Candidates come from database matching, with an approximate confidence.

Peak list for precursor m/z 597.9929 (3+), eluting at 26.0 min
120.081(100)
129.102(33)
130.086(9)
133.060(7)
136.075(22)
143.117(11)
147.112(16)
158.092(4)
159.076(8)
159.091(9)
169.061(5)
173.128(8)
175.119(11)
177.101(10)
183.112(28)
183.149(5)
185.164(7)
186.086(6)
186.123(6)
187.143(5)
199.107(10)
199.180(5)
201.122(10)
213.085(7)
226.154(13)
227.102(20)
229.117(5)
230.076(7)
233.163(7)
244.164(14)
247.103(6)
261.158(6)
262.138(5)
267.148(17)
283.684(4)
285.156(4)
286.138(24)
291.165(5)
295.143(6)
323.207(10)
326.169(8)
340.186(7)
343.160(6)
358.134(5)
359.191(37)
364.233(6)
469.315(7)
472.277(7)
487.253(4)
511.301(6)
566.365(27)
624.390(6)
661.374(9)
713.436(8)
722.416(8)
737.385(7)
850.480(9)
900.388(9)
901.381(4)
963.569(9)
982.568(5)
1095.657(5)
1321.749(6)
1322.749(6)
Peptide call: [Carbamidomethyl]-LDGQPELFIHIIPDK
Confidence: tentative, 45%
Alternatives: LD[Carbamidomethyl]GQPELFIHIIPDK (speculative, 25%); none of these (speculative, 30%)
Annotation (best match): 147.11 (y1), 262.14 (y2), 359.19 (y3), 472.28 (y4), 722.42 (y6), 982.57 (y8), 1095.66 (y9), 1321.75 (y11), 661.37 (y11++), 286.14 (b2), 343.16 (b3), 129.10 (y1-H2O), 130.09 (y1-NH3), 143.12 (a1), 326.17 (internal IPD), 340.19 (internal PEL), 364.23 (internal IHI), 487.25 (internal PELF), 511.30 (internal LFIH), 120.08 (F immonium), 1322.75 (y11 isotope)

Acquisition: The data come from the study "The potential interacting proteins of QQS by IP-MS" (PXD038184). The sample is from Arabidopsis thaliana. Digestion was done with trypsin. Mass spectrometer LTQ, fragmentation HCD.